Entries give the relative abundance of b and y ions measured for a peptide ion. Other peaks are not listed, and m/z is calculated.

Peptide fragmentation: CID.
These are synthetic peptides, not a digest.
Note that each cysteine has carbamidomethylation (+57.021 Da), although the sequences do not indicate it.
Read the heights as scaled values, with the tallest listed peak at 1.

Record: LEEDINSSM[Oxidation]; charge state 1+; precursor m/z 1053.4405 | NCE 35
340.117 | 0.06 y3+; 372.177 | 0.10 b3+; 454.160 | 0.62 y4+; 487.203 | 0.16 b4+;
567.244 | 0.34 y5+; 600.288 | 0.65 b5+; 682.271 | 0.27 y6+; 714.330 | 0.95 b6+;
801.362 | 1.00 b7+; 811.314 | 0.42 y7+; 888.395 | 0.85 b8+; 940.356 | 0.06 y8+

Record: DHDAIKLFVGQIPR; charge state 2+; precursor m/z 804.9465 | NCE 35
253.093 | 0.12 b2+; 272.172 | 0.13 y2+; 368.120 | 0.25 b3+; 385.256 | 0.06 y3+;
408.740 | 0.01 y7++; 439.157 | 0.42 b4+; 470.748 | 0.01 b8++; 513.314 | 0.09 y4+;
529.329 | 0.02 y9++; 552.241 | 0.59 b5+; 570.336 | 0.52 y5+; 612.822 | 0.01 b11++;
621.390 | 0.04 y11++; 669.404 | 0.41 y6+; 678.904 | 0.20 y12++; 680.336 | 0.12 b6+;
717.891 | 0.02 b13++; 747.433 | 0.98 y13++; 793.420 | 0.18 b7+; 816.473 | 0.81 y7+;
929.557 | 1.00 y8+; 940.489 | 0.19 b8+; 1039.557 | 0.26 b9+; 1057.652 | 0.99 y9+;
1096.579 | 0.04 b10+; 1170.736 | 0.27 y10+; 1224.637 | 0.07 b11+; 1241.773 | 0.28 y11+;
1337.721 | 0.17 b12+; 1356.800 | 0.13 y12+; 1434.774 | 0.02 b13+

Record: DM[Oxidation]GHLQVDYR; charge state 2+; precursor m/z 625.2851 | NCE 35
263.070 | 0.04 b2+; 285.621 | 0.02 b5++; 338.182 | 1.00 y2+; 453.209 | 0.15 y3+;
457.150 | 0.19 b4+; 465.743 | 0.13 y7++; 494.254 | 0.30 y8++; 538.229 | 0.06 b9++;
552.278 | 0.26 y4+; 567.772 | 0.87 y9++; 570.234 | 0.17 b5+; 680.336 | 0.36 y5+;
698.293 | 0.19 b6+; 793.420 | 0.36 y6+; 797.361 | 0.21 b7+; 912.388 | 0.79 b8+;
930.479 | 0.04 y7+; 987.501 | 0.17 y8+; 1075.451 | 0.09 b9+

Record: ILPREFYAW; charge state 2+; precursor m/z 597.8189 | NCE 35
205.097 | 0.44 y1+; 227.175 | 0.24 b2+; 276.134 | 0.16 y2+; 305.190 | 0.02 b5++;
436.208 | 0.04 y6++; 439.198 | 0.14 y3+; 460.255 | 0.05 b7++; 480.329 | 0.19 b4+;
484.735 | 0.93 y7++; 495.774 | 0.65 b8++; 541.277 | 0.07 y8++; 586.266 | 0.10 y4+;
609.372 | 0.04 b5+; 715.309 | 0.04 y5+; 756.440 | 0.17 b6+; 919.504 | 0.28 b7+;
968.462 | 0.85 y7+; 990.541 | 1.00 b8+; 1081.547 | 0.01 y8+

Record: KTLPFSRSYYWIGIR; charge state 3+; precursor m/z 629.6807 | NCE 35
343.234 | 0.02 b3+; 345.224 | 0.02 y3+; 458.309 | 0.03 y4+; 540.795 | 0.01 b9++;
622.327 | 0.01 b10++; 644.388 | 0.03 y5+; 715.367 | 0.02 b11++; 724.378 | 0.03 y11++;
771.909 | 0.02 b12++; 772.904 | 0.82 y12++; 800.420 | 0.01 b13++; 807.451 | 0.03 y6+;
829.446 | 0.52 y13++; 830.488 | 0.16 b7+; 879.970 | 1.00 y14++

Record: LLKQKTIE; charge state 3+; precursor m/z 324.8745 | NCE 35
148.060 | 0.27 y1+; 227.175 | 0.17 b2+; 242.168 | 0.02 b4++; 245.647 | 0.03 y4++;
261.145 | 0.03 y2+; 306.216 | 0.02 b5++; 309.676 | 0.58 y5++; 355.270 | 0.01 b3+;
356.739 | 0.07 b6++; 362.192 | 0.01 y3+; 373.724 | 0.49 y6++; 413.281 | 0.61 b7++;
430.266 | 1.00 y7++; 490.287 | 0.02 y4+; 618.346 | 0.02 y5+